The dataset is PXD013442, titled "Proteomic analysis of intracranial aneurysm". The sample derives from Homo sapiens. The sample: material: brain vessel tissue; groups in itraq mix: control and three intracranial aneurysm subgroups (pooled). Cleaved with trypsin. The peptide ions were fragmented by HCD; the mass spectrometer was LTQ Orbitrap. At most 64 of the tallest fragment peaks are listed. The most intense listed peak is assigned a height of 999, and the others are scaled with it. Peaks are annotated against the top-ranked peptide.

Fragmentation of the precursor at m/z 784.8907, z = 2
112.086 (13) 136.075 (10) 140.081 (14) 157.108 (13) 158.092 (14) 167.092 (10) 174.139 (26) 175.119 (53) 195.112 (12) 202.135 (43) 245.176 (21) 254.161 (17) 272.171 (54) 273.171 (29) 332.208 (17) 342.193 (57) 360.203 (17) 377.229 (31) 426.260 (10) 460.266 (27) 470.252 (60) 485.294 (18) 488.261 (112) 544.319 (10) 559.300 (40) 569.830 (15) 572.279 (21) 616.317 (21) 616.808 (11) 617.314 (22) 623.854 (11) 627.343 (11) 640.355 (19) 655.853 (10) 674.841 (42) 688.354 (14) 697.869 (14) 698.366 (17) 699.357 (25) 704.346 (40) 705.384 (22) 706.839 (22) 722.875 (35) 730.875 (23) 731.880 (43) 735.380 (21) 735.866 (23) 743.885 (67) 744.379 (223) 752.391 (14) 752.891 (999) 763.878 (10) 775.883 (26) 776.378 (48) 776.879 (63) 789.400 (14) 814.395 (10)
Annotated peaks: y1 175.119; y2 272.171; y4 485.294; y6 705.384; b1 202.135; b2 273.171; b3 360.203; b4 488.261; b5 559.300; b6 616.317; y1-H2O 157.108; y1-NH3 158.092; y2-H2O 254.161; y6-NH3 688.354; y7-NH3 789.400; b3-H2O 342.193; b4-H2O 470.252; b7-CH4SO 699.357; a1 174.139; a2 245.176; a3 332.208; a4 460.266; precursor-CH4SO(2+) 752.891; precursor-H2O(2+) 775.883; precursor-NH3(2+) 776.378; Imm-R-NH3 112.086; Imm-Y 136.075; precursor-NH3(2+) M+1 776.879
Likeliest peptide: (+144.10)-GASQAGM(+15.99)TGYGRPR
Confidence in the match: 0.99
Close rivals: none in contention
Mods: an iTRAQ 4-plex tag on the N-terminus and oxidation on M7 | Formula: C61[13C]3H105N22[15N]O21S | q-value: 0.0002 | Protein's organism: Homo sapiens | Residues whose order the peaks leave open: M7-T8, G9-Y10, G11-R12